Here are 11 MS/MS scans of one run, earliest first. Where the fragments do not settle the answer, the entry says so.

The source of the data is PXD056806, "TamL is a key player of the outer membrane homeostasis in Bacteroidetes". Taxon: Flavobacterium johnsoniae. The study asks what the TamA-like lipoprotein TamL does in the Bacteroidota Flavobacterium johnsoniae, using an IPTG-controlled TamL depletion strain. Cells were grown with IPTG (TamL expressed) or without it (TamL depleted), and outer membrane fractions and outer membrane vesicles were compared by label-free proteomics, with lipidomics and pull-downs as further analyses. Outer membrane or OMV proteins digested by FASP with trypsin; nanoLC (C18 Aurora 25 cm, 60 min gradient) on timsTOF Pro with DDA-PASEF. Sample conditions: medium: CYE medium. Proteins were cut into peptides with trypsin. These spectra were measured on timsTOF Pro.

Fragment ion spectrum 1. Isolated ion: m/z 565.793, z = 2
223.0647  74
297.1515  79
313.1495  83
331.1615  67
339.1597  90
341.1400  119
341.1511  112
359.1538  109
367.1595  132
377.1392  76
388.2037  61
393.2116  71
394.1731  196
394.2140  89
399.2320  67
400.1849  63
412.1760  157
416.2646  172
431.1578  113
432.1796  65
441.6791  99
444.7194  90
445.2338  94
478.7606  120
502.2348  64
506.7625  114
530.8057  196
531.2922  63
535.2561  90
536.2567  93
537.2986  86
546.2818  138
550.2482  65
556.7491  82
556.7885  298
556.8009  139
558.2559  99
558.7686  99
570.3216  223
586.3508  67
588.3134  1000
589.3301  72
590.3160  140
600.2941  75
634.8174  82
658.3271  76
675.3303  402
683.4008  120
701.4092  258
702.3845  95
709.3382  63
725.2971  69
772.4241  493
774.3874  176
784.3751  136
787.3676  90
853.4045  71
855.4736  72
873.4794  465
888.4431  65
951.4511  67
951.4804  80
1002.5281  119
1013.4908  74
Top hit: QAM[Oxidation]TLPTQPK
Probability: 90%
Share of listed intensity explained: 11%
Peak assignments:
* 431.1578 = b4-17
* 556.7885 = precursor-18(2+)
* 570.3216 = y5
* 658.3271 = b6
* 683.4008 = y6
* 1002.5281 = y9

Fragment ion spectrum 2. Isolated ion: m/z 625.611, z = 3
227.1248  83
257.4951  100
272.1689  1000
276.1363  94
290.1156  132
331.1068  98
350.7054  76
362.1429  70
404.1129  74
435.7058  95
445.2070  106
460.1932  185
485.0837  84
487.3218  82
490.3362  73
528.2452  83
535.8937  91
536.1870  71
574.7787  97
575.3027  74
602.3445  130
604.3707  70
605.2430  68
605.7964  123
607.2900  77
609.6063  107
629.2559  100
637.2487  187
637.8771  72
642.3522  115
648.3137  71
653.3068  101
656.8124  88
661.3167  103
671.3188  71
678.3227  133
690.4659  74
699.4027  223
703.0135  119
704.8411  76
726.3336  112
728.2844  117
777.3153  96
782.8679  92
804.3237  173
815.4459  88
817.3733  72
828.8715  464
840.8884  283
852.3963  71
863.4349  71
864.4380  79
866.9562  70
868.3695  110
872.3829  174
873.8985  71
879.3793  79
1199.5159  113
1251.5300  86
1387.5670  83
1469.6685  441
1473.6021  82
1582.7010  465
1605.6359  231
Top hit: MSADMESIM[Oxidation]KGYQDPR
Probability: 98%
Share of listed intensity explained: 26%
Peak assignments:
* 272.1689 = y2
* 290.1156 = b3
* 536.1870 = b5
* 605.7964 = y10(2+)
* 661.3167 = y11-18(2+)
* 678.3227 = y5
* 828.8715 = y14(2+)
* 863.4349 = y7
* 872.3829 = y15(2+)

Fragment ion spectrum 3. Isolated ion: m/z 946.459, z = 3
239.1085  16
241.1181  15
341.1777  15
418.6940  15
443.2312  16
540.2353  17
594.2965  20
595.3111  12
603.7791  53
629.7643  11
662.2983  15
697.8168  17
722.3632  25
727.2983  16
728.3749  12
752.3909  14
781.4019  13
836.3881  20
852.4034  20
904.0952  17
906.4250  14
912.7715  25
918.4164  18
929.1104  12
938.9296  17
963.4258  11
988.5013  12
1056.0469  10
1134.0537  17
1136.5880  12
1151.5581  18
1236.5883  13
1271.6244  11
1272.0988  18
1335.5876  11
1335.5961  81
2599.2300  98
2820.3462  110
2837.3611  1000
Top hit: THGAASSDHVDKEPEAAGLELQGFGWK
Probability: 90%
Share of listed intensity explained: 72%
Peak assignments:
* 594.2965 = y5
* 603.7791 = b12(2+)
* 722.3632 = y6
* 727.2983 = b8
* 912.7715 = y26(3+)
* 963.4258 = b10
* 1056.0469 = y19(2+)
* 1271.6244 = y24(2+)
* 1335.5961 = b13
* 2599.2300 = y25
* 2837.3611 = precursor

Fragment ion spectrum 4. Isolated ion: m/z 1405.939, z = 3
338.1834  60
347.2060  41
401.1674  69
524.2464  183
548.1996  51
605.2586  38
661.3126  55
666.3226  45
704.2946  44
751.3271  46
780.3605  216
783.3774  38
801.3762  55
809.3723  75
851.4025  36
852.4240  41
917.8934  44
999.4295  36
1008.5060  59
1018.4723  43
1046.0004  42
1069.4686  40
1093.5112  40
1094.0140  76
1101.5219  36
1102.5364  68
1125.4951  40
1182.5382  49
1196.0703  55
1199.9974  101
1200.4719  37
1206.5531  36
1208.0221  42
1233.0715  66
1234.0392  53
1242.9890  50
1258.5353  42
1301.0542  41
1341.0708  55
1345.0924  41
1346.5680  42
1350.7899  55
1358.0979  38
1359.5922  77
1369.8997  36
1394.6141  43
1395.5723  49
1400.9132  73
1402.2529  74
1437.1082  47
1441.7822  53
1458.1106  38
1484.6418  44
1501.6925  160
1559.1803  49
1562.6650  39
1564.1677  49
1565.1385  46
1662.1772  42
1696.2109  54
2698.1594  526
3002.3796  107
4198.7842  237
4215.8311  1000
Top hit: LTGGC[Carbamidomethyl]TAFANVNC[Carbamidomethyl]ANEATNC[Carbamidomethyl]TWTTVGTGANYSANAAGEYR
Probability: 90%
Share of listed intensity explained: 48%
Peak assignments:
* 338.1834 = y2
* 524.2464 = y4
* 666.3226 = y6
* 751.3271 = y15(2+)
* 780.3605 = y7
* 851.4025 = y8
* 1125.4951 = y21(2+)
* 1182.5382 = y22(2+)
* 1206.5531 = b12
* 1484.6418 = y15-17
* 1501.6925 = y15
* 1562.6650 = y29(2+)
* 1696.2109 = y32-17(2+)
* 2698.1594 = b25-17
* 4215.8311 = precursor

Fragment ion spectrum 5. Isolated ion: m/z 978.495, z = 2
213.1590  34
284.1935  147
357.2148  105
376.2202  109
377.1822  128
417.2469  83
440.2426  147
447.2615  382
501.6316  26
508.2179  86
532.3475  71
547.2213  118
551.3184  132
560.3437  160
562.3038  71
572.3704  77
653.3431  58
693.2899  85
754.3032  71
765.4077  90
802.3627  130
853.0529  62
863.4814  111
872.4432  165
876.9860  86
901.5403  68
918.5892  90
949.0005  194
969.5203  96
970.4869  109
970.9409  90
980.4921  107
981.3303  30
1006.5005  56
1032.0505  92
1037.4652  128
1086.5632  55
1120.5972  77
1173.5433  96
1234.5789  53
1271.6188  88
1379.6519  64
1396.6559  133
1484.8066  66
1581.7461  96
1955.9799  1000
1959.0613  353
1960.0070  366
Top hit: VIYAIYNDDDVLMNAVK
Probability: 90%
Share of listed intensity explained: 34%
Peak assignments:
* 213.1590 = b2
* 376.2202 = b3
* 447.2615 = b4
* 532.3475 = a5
* 560.3437 = b5
* 562.3038 = y5
* 872.4432 = y8-17
* 1396.6559 = y12
* 1955.9799 = precursor

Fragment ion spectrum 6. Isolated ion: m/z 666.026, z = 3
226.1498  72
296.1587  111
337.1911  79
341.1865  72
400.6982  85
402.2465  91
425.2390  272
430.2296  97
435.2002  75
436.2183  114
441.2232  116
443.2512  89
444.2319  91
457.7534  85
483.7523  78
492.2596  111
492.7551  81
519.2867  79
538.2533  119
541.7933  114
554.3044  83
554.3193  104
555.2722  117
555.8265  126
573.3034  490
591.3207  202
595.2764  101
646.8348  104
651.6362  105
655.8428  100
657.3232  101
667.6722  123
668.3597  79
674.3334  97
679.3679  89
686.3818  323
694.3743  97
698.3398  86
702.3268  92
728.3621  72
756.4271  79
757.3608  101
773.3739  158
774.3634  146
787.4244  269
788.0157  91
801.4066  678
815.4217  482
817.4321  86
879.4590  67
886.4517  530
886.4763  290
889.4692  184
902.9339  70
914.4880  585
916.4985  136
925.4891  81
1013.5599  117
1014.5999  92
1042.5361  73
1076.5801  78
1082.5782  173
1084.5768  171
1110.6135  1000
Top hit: IGVHFNFAPVLDINTNPK
Probability: 99%
Share of listed intensity explained: 59%
Peak assignments:
* 341.1865 = y3-17
* 425.2390 = internal-PVLD
* 441.2232 = internal-GVHF
* 457.7534 = y8(2+)
* 483.7523 = b9-17(2+)
* 492.2596 = b9(2+)
* 541.7933 = b10(2+)
* 554.3044 = b5
* 573.3034 = y5
* 591.3207 = y11(2+)
* 646.8348 = b12-18(2+)
* 655.8428 = b12(2+)
* 668.3597 = b6
* 686.3818 = y6
* 787.4244 = a7
* 801.4066 = y7
* 815.4217 = b7
* 886.4517 = b8
* 914.4880 = y8
* 925.4891 = b17(2+)
* 1013.5599 = y9
* 1082.5782 = b10
* 1110.6135 = y10

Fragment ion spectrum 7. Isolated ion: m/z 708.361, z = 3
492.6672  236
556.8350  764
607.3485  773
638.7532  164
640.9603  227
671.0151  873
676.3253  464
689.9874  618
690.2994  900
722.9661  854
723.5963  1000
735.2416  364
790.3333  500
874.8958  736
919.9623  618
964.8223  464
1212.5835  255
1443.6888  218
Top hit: GLNEEFGYTTAILGDLQGPK
Probability: 60%
Not ruled out: other (40%)
Peak assignments:
* 607.3485 = y12(2+)
* 690.2994 = b6
* 919.9623 = y17(2+)

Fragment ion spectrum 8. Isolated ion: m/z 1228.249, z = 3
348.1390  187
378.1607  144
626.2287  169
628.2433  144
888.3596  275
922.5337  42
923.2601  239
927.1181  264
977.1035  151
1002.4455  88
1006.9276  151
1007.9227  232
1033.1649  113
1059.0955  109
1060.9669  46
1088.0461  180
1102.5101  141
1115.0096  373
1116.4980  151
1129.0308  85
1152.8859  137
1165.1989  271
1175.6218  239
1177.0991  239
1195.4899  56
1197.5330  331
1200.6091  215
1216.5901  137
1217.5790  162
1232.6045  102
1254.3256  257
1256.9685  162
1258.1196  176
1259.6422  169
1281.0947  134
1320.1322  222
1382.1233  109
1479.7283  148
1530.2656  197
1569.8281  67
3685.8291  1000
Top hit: NSILTDSEIAEGLILTC[Carbamidomethyl]QAHPTSETIYVDYDDV
Probability: 90%
Share of listed intensity explained: 13%
Peak assignments:
* 348.1390 = y3
* 626.2287 = y5
* 888.3596 = y7
* 1006.9276 = y17(2+)
* 1479.7283 = b27(2+)
* 1569.8281 = b15

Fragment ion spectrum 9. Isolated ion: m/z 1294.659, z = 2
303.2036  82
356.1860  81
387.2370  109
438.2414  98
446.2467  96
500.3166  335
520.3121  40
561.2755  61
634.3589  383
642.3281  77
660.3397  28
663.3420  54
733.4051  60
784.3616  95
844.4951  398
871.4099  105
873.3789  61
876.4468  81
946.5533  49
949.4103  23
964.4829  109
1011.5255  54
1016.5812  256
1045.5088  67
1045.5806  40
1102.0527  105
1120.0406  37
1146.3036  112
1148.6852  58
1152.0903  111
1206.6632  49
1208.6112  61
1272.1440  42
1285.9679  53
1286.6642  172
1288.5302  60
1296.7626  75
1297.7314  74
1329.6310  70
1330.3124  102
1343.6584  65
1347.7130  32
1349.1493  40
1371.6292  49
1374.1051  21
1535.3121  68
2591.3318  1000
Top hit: SVTVIC[Carbamidomethyl]PNAEIADAMATPISIMGVK
Probability: 90%
Share of listed intensity explained: 23%
Peak assignments:
* 303.2036 = y3
* 634.3589 = y6
* 642.3281 = b6-18
* 660.3397 = b6
* 844.4951 = y8
* 1016.5812 = y10

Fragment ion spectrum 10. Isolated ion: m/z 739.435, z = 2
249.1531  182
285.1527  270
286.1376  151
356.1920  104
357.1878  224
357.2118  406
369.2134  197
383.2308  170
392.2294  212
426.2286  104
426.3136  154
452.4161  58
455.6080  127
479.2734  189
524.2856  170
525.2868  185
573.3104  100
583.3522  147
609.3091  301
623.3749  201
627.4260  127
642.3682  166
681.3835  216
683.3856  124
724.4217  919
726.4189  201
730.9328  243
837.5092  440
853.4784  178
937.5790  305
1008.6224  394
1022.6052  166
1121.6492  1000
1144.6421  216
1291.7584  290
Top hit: SVGLNAVLTSLLYK
Probability: 90%
Share of listed intensity explained: 44%
Peak assignments:
* 285.1527 = internal-GLN
* 356.1920 = internal-GLNA
* 357.2118 = b4
* 524.2856 = b6-18
* 623.3749 = y5
* 724.4217 = y6
* 837.5092 = y7
* 1121.6492 = y10
* 1291.7584 = y12

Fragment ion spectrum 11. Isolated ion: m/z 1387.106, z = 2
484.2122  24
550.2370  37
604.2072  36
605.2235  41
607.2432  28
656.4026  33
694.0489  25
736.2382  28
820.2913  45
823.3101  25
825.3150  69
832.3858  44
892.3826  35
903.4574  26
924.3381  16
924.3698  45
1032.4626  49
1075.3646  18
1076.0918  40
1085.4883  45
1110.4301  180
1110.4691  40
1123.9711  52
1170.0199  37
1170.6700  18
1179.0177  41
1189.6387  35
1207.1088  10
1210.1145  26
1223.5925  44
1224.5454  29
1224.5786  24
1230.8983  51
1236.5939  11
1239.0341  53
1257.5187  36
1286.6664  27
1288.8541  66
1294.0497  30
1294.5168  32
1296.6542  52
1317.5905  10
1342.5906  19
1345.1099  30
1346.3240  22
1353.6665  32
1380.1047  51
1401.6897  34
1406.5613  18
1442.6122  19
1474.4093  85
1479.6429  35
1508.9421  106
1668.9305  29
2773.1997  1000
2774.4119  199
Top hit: AVELDMDKEDWFAIWTESMGDDVA
Probability: 90%
Share of listed intensity explained: 42%
Peak assignments:
* 607.2432 = y6
* 823.3101 = y8
* 832.3858 = b14(2+)
* 924.3698 = y9
* 1110.4301 = y10
* 1342.5906 = b23(2+)
* 1479.6429 = b12
* 2773.1997 = precursor